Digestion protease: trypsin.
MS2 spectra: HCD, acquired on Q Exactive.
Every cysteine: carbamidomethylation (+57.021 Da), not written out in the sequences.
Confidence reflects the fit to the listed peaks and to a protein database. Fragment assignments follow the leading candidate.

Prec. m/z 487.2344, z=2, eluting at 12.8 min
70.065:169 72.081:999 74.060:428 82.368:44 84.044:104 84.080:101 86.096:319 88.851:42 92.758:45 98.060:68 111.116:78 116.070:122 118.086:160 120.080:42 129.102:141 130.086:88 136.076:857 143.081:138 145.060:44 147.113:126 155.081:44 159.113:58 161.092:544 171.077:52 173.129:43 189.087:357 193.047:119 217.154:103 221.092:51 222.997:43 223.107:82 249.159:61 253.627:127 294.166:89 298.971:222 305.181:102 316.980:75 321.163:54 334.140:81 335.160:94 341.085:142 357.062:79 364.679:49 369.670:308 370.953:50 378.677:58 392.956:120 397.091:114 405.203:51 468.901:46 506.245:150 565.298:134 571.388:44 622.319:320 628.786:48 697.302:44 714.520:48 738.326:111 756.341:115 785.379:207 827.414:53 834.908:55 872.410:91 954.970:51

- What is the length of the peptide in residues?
  9 residues.

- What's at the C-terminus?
  The residue is lysine (K).

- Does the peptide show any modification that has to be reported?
  The answer is no.

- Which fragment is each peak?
  147.113	y1 +K
305.181	y3 +GT
565.298	y5 +PY
622.319	y6 +G
785.379	y7 +Y
872.410	y8 +S
189.087	b2 +TS
129.102	y1-H2O
130.086	y1-NH3
171.077	b2-H2O
334.140	b3-H2O
74.060	a1
161.092	a2
70.065	immonium P
84.080	immonium K-NH3
136.076	immonium Y

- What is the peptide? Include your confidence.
  TSYGPYGTK (0.99)

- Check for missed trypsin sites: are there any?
  None.

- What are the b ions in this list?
  b2.

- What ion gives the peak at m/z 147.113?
  The ion y1 accounts for m/z 147.113: the last residue (K), charge 1+.

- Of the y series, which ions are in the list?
  y1, y3, y5, y6, y7 and y8.